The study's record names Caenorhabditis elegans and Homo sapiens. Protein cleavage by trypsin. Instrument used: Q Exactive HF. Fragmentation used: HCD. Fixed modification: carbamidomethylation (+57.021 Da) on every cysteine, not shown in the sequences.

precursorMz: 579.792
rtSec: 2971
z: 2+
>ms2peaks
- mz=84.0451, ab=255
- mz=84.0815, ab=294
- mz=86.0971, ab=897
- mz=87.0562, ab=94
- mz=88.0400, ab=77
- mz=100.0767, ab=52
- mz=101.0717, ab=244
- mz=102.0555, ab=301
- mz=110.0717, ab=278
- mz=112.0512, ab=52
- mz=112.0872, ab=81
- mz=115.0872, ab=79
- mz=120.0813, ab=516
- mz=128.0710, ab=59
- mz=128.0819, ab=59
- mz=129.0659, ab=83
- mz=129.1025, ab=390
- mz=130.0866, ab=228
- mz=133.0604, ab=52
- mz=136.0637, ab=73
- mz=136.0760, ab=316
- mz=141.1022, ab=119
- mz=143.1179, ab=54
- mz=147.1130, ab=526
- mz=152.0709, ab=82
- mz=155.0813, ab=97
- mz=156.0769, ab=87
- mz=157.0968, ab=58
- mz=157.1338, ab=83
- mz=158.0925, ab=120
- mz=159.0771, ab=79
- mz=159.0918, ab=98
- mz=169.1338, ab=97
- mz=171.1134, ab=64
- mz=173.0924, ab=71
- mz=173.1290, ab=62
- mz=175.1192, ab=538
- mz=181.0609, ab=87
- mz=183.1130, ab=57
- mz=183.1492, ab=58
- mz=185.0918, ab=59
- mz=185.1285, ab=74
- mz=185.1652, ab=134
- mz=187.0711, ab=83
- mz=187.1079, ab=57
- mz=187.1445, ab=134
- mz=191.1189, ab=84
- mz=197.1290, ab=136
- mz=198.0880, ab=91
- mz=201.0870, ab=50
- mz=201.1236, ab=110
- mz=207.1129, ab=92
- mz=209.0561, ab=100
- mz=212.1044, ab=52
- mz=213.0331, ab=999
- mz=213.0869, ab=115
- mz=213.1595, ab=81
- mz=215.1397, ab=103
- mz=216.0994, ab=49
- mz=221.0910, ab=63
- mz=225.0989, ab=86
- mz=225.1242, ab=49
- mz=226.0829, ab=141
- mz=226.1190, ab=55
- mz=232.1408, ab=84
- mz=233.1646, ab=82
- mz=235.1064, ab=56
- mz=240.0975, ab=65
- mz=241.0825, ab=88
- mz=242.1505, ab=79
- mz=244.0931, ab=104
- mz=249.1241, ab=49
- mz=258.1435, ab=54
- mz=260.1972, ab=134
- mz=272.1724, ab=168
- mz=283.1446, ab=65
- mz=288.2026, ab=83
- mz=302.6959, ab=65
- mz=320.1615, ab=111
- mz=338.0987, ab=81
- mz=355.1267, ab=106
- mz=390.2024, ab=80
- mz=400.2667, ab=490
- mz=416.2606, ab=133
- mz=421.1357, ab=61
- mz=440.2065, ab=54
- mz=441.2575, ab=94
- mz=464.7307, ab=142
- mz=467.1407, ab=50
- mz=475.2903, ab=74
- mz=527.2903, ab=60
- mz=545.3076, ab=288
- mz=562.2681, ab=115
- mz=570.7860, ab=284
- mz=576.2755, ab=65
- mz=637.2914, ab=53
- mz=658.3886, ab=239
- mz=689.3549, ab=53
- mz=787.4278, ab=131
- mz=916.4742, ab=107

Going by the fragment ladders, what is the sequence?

Since the precursor at m/z 579.792 has charge 2+, its neutral mass is 1157.569 Da.

For the y series, read from the C-terminus and start from water plus a proton (19.018):
y1 175.1192: +156.1014 = R
y2 288.2026: +113.0834 = L/I
y3 416.2606: +128.0580 = Q
y4 545.3076: +129.0470 = E
y5 658.3886: +113.0810 = L/I
y6 787.4278: +129.0392 = E
y7 916.4742: +129.0464 = E
End of the y ladder to MH+: 242.10 = perhaps N + Q (order unknown)

From these steps alone: [242.10 Da]EELEQLR. Leu and Ile weigh the same, so both are written L.

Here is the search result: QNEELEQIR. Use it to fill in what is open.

242.10 Da is QN, whose residues add up to 242.102.
Its calculated mass is 1157.568 Da, and the precursor gives 1157.569.

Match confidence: near certain
Ions assigned: 86.0971: imm(L/I) | 175.1192: y1 | 102.0555: imm(E) | 545.3076: y4 | 570.7860: precursor-18^2+ | 84.0451: imm(E-18) | 101.0717: a1 | 658.3886: y5 | 226.0829: b2-17 | 416.2606: y3 | 787.4278: y6 | 158.0925: y1-17 | 916.4742: y7 | 355.1267: b3-17 | 87.0562: imm(N) | 225.0989: b2-18 | 288.2026: y2 | 112.0872: imm(R-17) | 527.2903: y4-18